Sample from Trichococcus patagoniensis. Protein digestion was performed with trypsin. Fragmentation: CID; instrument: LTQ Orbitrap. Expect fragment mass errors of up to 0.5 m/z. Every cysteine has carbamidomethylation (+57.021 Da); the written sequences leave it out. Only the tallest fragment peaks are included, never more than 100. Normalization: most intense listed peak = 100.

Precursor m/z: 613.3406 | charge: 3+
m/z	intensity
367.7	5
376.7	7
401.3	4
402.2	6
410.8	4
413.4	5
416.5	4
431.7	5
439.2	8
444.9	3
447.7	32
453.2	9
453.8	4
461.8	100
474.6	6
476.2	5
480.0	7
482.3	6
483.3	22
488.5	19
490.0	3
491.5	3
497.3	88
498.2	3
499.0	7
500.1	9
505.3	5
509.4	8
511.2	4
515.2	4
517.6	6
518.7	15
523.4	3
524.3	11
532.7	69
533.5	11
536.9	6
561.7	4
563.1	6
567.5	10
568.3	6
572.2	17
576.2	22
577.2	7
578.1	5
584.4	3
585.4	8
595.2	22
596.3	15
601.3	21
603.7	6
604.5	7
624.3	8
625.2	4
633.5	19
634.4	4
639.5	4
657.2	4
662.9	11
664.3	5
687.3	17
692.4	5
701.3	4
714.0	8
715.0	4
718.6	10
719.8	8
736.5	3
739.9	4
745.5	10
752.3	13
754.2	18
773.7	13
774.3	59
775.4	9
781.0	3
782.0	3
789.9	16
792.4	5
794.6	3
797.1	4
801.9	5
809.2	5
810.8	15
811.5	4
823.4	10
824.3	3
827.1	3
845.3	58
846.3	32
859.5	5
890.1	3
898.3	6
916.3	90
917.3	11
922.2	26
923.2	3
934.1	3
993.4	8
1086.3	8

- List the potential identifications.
  MKNHLQGIAASDGIAIAK
Confidence: secure, 99%
Other possibilities: none found

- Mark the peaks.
  b8^2+ = 461.8, y10 = 916.3, b9^2+ = 497.3, b10^2+ = 532.7, y8 = 774.3, y9 = 845.3, b11^2+ = 576.2, b15^2+ = 754.2, y6 = 572.2, y7 = 687.3, y16^2+ = 789.9, b16^2+ = 810.8, b6 = 752.3, y10 iso1 = 917.3, b14^2+ = 718.6, y8 iso1 = 775.4, b5 = 624.3, b9 = 993.4, b7 = 809.2, b5 iso1 = 625.2, b4 = 511.2